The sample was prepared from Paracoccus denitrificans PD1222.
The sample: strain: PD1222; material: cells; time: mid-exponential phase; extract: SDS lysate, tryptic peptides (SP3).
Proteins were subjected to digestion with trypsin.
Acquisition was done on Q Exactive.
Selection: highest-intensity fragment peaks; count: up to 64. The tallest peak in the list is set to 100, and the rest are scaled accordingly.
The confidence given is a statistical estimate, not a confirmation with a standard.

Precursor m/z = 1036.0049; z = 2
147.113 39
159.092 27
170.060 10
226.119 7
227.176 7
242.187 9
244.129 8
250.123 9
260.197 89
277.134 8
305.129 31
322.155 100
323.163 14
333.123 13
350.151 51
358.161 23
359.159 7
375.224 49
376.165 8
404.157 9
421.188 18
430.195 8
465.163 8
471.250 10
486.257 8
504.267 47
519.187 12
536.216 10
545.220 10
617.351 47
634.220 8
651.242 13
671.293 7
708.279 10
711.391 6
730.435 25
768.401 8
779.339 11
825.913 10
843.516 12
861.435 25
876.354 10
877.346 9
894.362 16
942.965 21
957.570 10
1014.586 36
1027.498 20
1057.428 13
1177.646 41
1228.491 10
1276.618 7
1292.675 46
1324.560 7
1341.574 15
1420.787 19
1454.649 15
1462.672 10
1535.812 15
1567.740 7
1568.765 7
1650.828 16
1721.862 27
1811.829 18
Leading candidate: WYADDKDYGNLLLEDLK
Match confidence: 0.99
Calculated mass: 2069.9946 Da; Intensity explained: 82%; Cleavages seen: 16 of 16; Species: Paracoccus denitrificans; Neutral mass: 2069.995 Da; Residues whose order the peaks leave open: none
Identified fragments: y1 = 147.113, imm(W) = 159.092, internal LL = 227.176, y2-H2O = 242.187, internal DK = 244.129, y2 = 260.197, a2 = 322.155, b2 = 350.151, internal LED = 358.161, internal DDK = 359.159, y3 = 375.224, b3 = 421.188, internal ADDK = 430.195, internal YADD = 465.163, y4-H2O = 486.257, y4 = 504.267, b4 = 536.216, y5 = 617.351, b5 = 651.242, b11²⁺ = 671.293, y6 = 730.435, y13²⁺ = 768.401, b6 = 779.339, y14²⁺ = 825.913, y7 = 843.516, y15²⁺ = 861.435, b7-H2O = 876.354, b7-NH3 = 877.346, b7 = 894.362, y16²⁺ = 942.965, y8 = 957.570, y9 = 1014.586, prec-NH3²⁺ = 1027.498, b8 = 1057.428, y10 = 1177.646, b10 = 1228.491, y11 = 1292.675, b11-NH3 = 1324.560, b11 = 1341.574, b12 = 1454.649, b13 = 1567.740, y14 = 1650.828, y15 = 1721.862, b15 = 1811.829